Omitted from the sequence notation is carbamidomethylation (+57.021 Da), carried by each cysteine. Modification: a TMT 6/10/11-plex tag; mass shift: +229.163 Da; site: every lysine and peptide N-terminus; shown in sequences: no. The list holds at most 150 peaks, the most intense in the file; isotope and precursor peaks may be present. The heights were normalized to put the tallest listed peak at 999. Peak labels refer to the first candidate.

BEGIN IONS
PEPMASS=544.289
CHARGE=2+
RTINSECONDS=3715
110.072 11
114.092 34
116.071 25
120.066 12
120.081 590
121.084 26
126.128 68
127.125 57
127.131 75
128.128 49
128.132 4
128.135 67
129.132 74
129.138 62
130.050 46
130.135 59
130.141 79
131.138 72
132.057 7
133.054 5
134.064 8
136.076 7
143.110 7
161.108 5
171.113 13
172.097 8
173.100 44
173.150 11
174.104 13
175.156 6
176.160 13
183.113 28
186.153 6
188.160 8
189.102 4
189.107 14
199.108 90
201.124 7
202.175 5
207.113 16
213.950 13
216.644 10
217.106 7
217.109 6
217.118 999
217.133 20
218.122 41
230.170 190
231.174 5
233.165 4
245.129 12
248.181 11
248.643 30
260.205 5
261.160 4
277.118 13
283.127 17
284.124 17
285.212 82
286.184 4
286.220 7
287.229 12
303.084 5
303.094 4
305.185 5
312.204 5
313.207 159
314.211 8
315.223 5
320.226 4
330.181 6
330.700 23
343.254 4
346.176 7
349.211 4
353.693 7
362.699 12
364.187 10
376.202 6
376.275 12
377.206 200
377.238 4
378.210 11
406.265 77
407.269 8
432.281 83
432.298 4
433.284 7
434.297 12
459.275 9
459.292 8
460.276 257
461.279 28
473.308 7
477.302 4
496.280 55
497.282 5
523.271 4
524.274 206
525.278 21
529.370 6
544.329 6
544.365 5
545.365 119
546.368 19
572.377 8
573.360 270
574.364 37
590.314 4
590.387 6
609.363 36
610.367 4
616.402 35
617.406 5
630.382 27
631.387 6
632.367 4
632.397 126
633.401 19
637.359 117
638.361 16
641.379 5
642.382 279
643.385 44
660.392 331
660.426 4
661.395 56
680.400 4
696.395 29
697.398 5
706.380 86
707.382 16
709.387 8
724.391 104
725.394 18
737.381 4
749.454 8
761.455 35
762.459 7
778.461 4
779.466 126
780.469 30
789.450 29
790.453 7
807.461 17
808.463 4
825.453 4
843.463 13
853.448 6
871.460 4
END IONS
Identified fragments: 120.066 = y1+ | 217.118 = y2+ | 364.187 = y3+ | 377.206 = b1+ | 524.274 = b2+ | 637.359 = b3+ | 724.391 = b4+ | 871.460 = b5+ | 199.108 = y2-H2O+ | 346.176 = y3-H2O+ | 460.276 = b2-CH4SO+ | 573.360 = b3-CH4SO+ | 660.392 = b4-CH4SO+ | 706.380 = b4-H2O+ | 807.461 = b5-CH4SO+ | 853.448 = b5-H2O+ | 349.211 = a1+ | 496.280 = a2+ | 609.363 = a3+ | 696.395 = a4+ | 843.463 = a5+ | 183.113 = internal-LS-H2O | 201.124 = internal-LS | 217.133 = internal-FP-CO | 233.165 = internal-FL-CO | 245.129 = internal-FP | 261.160 = internal-FL | 120.081 = Imm-F | 230.170 = intact tag | 126.128 = reporter ion | 127.125 = reporter ion | 127.131 = reporter ion | 128.128 = reporter ion | 128.132 = reporter ion | 128.135 = reporter ion | 129.132 = reporter ion | 129.138 = reporter ion | 130.135 = reporter ion | 130.141 = reporter ion | 131.138 = reporter ion | 121.084 = Imm-F isotope | 218.122 = y2+ isotope | 231.174 = intact tag isotope | 378.210 = b1+ isotope | 461.279 = b2-CH4SO+ isotope | 497.282 = a2+ isotope | 525.278 = b2+ isotope | 574.364 = b3-CH4SO+ isotope | 610.367 = a3+ isotope | 638.361 = b3+ isotope | 661.395 = b4-CH4SO+ isotope | 697.398 = a4+ isotope | 707.382 = b4-H2O+ isotope | 725.394 = b4+ isotope | 808.463 = b5-CH4SO+ isotope
Proposed sequence: M(+15.99)FLSFPT
Confidence in the match: 99%
Modified residues: oxidation on M1 | Chemical formula: C49[13C]4H79N8[15N]O13S | Calculated monoisotopic mass: 1086.5623 Da | Intensity explained: 70% | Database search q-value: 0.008 | Protein's organism: Bos taurus | Termini: one end was not made by the enzyme | Order taken from the database: none

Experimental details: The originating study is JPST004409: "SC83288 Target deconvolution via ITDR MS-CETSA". The material is from Plasmodium falciparum. The sample: run type: fraction series; material: live cells; treatment: SC83288 dose series and vehicle (DMSO); thermal challenge temperature: 37 °C; TMT channels: 10-point SC83288 concentration range and DMSO; fraction: 8. Proteins were cut into peptides with trypsin. Acquisition details: instrument Q Exactive, fragmentation HCD.